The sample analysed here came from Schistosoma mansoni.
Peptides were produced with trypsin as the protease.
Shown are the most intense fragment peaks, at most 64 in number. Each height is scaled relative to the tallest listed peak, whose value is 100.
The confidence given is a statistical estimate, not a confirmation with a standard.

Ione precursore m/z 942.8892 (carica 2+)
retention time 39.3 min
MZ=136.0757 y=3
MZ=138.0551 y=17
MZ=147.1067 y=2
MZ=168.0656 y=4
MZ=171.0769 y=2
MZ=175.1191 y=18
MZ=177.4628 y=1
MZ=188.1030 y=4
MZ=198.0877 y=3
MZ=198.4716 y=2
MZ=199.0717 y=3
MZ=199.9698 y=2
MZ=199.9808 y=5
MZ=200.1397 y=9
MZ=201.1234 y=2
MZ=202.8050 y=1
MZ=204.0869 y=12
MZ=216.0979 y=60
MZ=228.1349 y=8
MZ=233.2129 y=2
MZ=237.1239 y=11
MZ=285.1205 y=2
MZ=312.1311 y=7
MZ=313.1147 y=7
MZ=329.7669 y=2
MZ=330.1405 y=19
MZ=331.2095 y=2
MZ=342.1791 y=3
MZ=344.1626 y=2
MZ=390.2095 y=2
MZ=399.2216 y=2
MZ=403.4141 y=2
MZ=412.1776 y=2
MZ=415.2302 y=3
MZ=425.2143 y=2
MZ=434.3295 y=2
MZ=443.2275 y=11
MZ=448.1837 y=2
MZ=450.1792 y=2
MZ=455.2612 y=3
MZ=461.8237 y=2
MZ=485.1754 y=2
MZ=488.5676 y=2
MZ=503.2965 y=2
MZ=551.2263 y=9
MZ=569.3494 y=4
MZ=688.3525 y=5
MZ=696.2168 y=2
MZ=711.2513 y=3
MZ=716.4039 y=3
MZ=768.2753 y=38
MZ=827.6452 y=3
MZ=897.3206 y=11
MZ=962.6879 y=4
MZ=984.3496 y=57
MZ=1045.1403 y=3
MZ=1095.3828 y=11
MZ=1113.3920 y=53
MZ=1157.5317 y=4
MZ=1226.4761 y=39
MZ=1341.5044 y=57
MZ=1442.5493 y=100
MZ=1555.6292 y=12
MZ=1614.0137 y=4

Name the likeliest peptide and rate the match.
NTNITDLESEGC(cam)TC(cam)DR
Match confidence: 0.99
Alternative assignments: none in contention

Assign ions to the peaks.
175.1191: y1; 188.1030: a2; 198.0877: b2-H2O; 199.0717: b2-NH3; 200.1397: int NI-CO; 216.0979: b2; 228.1349: int NI; 312.1311: b3-H2O; 313.1147: b3-NH3; 330.1405: b3; 415.2302: a4; 425.2143: b4-H2O; 443.2275: b4; 450.1792: y3; 551.2263: y4; 711.2513: y5; 768.2753: y6; 897.3206: y7; 984.3496: y8; 1095.3828: y9-H2O; 1113.3920: y9; 1226.4761: y10; 1341.5044: y11; 1442.5493: y12; 1555.6292: y13